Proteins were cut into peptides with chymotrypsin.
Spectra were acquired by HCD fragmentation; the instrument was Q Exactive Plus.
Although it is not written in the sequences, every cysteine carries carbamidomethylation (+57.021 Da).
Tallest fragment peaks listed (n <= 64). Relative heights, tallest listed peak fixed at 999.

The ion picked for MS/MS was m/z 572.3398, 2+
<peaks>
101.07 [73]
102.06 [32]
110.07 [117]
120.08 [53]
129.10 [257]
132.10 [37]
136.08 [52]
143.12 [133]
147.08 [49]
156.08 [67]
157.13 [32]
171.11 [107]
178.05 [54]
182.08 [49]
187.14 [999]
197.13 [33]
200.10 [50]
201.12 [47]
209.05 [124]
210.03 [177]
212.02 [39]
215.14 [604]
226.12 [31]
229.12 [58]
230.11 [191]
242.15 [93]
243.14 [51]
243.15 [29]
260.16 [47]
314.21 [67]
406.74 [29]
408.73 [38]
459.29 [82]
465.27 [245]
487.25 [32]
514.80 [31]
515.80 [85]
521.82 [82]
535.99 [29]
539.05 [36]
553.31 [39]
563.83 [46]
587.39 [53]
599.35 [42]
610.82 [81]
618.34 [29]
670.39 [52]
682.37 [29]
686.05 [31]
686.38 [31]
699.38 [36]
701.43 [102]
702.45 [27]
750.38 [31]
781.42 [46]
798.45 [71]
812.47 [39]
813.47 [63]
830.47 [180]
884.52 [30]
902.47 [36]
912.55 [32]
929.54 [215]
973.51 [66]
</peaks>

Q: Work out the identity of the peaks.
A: 132.10 is y1, 260.16 is y2, 459.29 is y4, 587.39 is y5, 701.43 is y6, 830.47 is y7, 929.54 is y8, 465.27 is y8++, 521.82 is y9++, 215.14 is b2, 314.21 is b3, 884.52 is b8, 242.15 is y2-H2O, 243.14 is y2-NH3, 812.47 is y7-H2O, 197.13 is b2-H2O, 187.14 is a2, 563.83 is p-NH3++, 200.10 is int AQ, 201.12 is int VE-CO, 229.12 is int VE, 101.07 is imm Q, 102.06 is imm E

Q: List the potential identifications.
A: TLVENKKAQL - near certain, 99%

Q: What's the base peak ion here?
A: At m/z 187.14 the ion is a2, which denotes the first 2 residues (TL), charge 1+, minus CO.

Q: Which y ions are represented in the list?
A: y1, y2, y4, y5, y6, y7, y8 and y9.

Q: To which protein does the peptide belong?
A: Large ribosomal subunit protein eL8 (RPL7A, P62424), residues 145 to 154.